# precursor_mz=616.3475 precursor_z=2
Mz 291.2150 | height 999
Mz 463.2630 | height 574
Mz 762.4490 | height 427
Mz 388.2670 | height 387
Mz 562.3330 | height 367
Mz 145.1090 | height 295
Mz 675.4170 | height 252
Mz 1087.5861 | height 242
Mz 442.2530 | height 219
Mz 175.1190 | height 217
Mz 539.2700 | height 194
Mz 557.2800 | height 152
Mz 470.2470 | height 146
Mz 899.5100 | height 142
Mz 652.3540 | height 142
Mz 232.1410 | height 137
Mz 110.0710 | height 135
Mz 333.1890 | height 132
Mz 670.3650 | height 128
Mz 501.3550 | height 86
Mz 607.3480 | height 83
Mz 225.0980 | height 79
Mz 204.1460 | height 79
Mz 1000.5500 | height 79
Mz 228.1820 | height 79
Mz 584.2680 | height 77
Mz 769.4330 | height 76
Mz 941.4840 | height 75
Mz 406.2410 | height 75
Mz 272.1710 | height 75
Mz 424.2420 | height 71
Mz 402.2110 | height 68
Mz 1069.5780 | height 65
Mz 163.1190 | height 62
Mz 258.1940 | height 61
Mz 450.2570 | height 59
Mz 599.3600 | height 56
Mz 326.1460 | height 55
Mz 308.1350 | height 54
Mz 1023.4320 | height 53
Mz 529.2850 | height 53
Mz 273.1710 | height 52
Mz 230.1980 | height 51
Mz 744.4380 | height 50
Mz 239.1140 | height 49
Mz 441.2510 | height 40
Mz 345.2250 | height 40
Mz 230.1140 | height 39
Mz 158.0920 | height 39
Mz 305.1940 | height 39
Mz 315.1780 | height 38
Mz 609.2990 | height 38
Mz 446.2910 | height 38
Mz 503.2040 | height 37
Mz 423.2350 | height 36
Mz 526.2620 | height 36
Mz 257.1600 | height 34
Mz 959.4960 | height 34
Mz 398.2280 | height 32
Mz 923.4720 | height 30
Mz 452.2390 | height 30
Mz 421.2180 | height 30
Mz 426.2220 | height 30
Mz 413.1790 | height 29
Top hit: [+144.1021]-STHSLVGDK[+144.1021] (99%)
PTMs: an iTRAQ 4-plex tag on the N-terminus and an iTRAQ 4-plex tag on K9
Elemental formula: C47[13C]6H90N14[15N]2O17
Calculated monoisotopic mass: 1230.6812 Da
Precursor mass error: -0.6 ppm
Intensity explained: 71%
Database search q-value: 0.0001
Protein match: Threonine synthase-like 1 (Thnsl1, Q8BH55)
Location: 48-56
Protein's organism: Mus musculus
Peptide ends: one end was not made by the enzyme
Residues whose order the peaks leave open: none
Annotation:
291.2150 → y1
463.2630 → y3
762.4490 → y6
562.3330 → y4
145.1090 → intact tag
675.4170 → y5
442.2530 → a3
539.2700 → b4-H2O
557.2800 → b4
470.2470 → b3
899.5100 → y7
652.3540 → b5-H2O
232.1410 → b1
110.0710 → imm H
333.1890 → b2
670.3650 → b5
607.3480 → precursor-H2O++
225.0980 → internal HS
204.1460 → a1
1000.5500 → y8
769.4330 → b6
941.4840 → b8
406.2410 → y2
450.2570 → y7++
326.1460 → internal THS
308.1350 → internal THS-H2O
529.2850 → a4
744.4380 → y6-H2O
239.1140 → internal TH
441.2510 → y7-H2O++
305.1940 → a2
315.1780 → b2-H2O
923.4720 → b8-H2O
452.2390 → b3-H2O

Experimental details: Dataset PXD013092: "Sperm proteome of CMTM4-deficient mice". The sample was taken from Mus musculus. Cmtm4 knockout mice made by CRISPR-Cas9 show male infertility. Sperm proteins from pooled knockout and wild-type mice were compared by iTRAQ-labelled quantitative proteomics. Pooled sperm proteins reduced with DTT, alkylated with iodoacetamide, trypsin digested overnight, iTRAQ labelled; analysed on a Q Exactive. Proteins were subjected to digestion with trypsin. Instrument | Q Exactive.